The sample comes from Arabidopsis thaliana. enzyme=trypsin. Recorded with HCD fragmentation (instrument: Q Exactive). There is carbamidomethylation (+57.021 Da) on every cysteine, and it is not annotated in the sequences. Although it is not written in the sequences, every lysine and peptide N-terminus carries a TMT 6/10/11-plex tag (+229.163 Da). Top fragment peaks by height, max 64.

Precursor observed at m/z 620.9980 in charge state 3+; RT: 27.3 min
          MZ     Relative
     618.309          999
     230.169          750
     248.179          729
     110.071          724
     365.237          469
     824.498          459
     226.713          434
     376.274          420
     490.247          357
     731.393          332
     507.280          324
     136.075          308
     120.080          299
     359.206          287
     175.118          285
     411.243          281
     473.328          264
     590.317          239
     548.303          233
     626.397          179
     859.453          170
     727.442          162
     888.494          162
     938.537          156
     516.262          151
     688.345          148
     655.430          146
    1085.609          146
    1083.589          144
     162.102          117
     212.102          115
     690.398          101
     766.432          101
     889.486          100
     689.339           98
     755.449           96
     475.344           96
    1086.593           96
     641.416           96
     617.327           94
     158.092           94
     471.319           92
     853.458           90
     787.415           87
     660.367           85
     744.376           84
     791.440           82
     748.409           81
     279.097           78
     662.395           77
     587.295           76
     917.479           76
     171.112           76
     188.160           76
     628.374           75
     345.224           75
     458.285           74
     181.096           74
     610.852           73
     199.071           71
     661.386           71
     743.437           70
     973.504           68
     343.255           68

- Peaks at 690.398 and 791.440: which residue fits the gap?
  Gap: 101.042 | Match: threonine (T) | Residue mass: 101.048

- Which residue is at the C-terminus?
  R = arginine.

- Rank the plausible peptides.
  EMQIQNPTAIM(ox)IAR - 0.99

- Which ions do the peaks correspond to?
  175.118	y1+
690.398	y6+
791.440	y7+
888.494	y8+
359.206	b1+
490.247	b2+
618.309	b3+
731.393	b4+
859.453	b5+
973.504	b6+
158.092	y1-NH3+
626.397	y6-CH4SO+
727.442	y7-CH4SO+
824.498	y8-CH4SO+
938.537	y9-CH4SO+
590.317	a3+
230.169	whole tag
889.486	y8+ isotope

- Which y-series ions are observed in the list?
  y1, y6, y7 and y8.

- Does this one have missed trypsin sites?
  Zero.